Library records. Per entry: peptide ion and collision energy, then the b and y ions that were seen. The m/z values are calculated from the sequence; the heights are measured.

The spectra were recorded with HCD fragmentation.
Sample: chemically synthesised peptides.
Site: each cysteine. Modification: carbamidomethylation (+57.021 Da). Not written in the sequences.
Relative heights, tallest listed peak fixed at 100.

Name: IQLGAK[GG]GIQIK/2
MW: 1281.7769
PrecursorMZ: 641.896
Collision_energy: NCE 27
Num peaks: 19
147.113 15 y1
242.150 72 b2
260.197 10 y2
355.234 15 b3
388.255 7 y3
412.255 3 b4
512.301 4 b9^2
521.324 39 y9^2
558.361 19 y5
585.354 13 y10^2
725.430 5 b6
782.452 10 b7
800.499 13 y6
871.536 11 y7
895.536 8 b8
928.557 67 y8
1023.595 6 b9
1041.641 100 y9
1136.679 5 b10

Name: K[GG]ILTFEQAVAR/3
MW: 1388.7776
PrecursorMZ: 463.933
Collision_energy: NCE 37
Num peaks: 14
175.119 73 y1
246.156 46 y2
345.224 60 y3
356.229 14 b2
416.262 100 y4
469.313 16 b3
544.320 75 y5
570.361 23 b4
608.340 3 b10^2
673.363 22 y6
717.429 17 b5
820.431 9 y7
846.472 6 b6
921.479 14 y8

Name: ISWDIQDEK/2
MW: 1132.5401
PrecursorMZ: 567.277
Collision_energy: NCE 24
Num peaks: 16
147.113 2 y1
201.123 56 b2
276.155 11 y2
387.203 2 b3
391.182 9 y3
467.219 56 y7^2
502.230 14 b4
510.735 15 y8^2
519.241 15 y4
615.314 4 b5
632.325 19 y5
743.372 2 b6
747.352 46 y6
858.399 5 b7
933.431 100 y7
1020.463 79 y8

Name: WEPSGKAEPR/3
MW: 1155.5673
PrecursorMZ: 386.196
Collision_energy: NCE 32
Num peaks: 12
175.119 13 y1
272.172 100 y2
300.677 5 y5^2
316.129 5 b2
329.188 8 y6^2
372.704 22 y7^2
401.214 9 y3
421.230 27 y8^2
472.251 53 y4
600.346 8 y5
657.368 25 y6
744.400 40 y7

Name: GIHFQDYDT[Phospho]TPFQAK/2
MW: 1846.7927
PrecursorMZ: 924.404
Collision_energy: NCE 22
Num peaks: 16
147.113 9 y1
218.150 19 y2
308.172 46 b3
455.240 22 b4
583.299 21 b5
590.330 100 y5
698.326 33 b6
839.351 87 y13^2
861.389 14 b7
872.391 30 y7
976.416 27 b8
987.418 17 y8
1150.482 18 y9
1258.478 17 b10
1265.509 22 y10
1540.636 24 y12

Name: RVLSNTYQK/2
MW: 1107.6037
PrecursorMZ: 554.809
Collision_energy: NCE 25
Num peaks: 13
147.113 63 y1
275.171 33 y2
336.195 9 b6^2
369.261 4 b3
417.727 17 b7^2
438.235 11 y3
481.756 4 b8^2
570.336 12 b5
671.383 61 b6
834.447 100 b7
853.441 7 y7
952.510 8 y8
962.505 78 b8